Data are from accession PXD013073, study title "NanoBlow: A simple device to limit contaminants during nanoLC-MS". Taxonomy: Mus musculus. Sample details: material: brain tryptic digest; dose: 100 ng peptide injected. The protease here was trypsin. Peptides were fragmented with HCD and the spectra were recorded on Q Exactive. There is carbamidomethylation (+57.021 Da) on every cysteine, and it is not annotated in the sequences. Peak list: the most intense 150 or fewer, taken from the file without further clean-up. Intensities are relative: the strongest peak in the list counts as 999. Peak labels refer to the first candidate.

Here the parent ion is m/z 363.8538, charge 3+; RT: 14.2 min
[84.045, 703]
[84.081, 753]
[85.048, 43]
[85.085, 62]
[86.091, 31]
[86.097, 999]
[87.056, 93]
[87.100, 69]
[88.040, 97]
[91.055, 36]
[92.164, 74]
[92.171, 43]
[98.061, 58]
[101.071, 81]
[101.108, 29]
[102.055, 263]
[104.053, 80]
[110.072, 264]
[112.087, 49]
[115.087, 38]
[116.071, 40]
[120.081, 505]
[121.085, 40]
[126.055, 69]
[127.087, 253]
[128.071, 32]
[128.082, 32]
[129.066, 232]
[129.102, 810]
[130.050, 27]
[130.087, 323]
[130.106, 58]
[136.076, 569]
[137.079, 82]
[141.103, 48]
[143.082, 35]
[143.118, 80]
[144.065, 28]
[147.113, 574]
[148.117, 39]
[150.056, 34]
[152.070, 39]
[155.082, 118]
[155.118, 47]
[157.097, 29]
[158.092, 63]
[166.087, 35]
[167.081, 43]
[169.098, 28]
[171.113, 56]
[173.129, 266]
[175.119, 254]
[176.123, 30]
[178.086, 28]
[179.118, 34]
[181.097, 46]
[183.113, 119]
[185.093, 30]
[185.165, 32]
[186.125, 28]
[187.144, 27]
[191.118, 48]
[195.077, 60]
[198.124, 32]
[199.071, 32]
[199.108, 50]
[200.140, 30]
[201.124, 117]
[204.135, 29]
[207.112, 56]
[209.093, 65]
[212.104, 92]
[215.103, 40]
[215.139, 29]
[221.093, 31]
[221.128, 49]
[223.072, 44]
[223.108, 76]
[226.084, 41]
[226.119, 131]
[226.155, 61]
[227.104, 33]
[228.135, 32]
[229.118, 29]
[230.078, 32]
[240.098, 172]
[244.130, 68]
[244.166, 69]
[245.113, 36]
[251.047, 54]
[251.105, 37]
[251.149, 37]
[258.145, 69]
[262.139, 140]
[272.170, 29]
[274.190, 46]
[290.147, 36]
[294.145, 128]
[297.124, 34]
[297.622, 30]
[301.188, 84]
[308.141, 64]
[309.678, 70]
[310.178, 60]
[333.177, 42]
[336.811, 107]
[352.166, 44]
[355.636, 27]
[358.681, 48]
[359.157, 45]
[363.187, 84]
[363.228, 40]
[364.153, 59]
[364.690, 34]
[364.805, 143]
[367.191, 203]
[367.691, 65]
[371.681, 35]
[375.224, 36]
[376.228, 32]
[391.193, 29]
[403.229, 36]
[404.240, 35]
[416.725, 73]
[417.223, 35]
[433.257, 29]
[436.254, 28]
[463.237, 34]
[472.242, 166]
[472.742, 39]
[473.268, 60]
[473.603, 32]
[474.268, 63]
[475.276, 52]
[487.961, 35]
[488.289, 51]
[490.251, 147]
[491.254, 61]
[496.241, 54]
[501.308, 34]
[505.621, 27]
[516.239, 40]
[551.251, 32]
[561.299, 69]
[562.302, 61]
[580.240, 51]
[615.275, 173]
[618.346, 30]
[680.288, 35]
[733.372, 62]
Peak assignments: 86.097 immonium L/I; 129.102 y1-H2O; 84.081 immonium K-NH3; 84.045 immonium E-H2O; 147.113 y1; 130.087 y1-NH3; 102.055 a1; 367.191 y6²⁺; 240.098 b2-H2O; 472.242 y4-H2O; 490.251 y4; 262.139 y2; 88.040 immonium D; 101.071 immonium Q; 416.725 y7²⁺; 309.678 y5²⁺; 87.100 immonium L/I 13C; 244.130 y2-H2O; 367.691 y6²⁺ 13C; 85.085 immonium K-NH3 13C; 733.372 y6; 491.254 y4 13C; 130.106 y1-H2O 13C; 358.681 y6-NH3²⁺; 359.157 internal-DKD; 85.048 immonium E-H2O 13C; 148.117 y1 13C; 375.224 y3; 245.113 y2-NH3; 417.223 y7²⁺ 13C; 618.346 y5; 101.108 immonium K
Peptide matches:
  EQVDKDLDK, confident, 99%
PTMs: none
Bonds covered: 7 of 8
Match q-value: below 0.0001
Protein match: Exopolyphosphatase PRUNE1 (Prune1, Q8BIW1)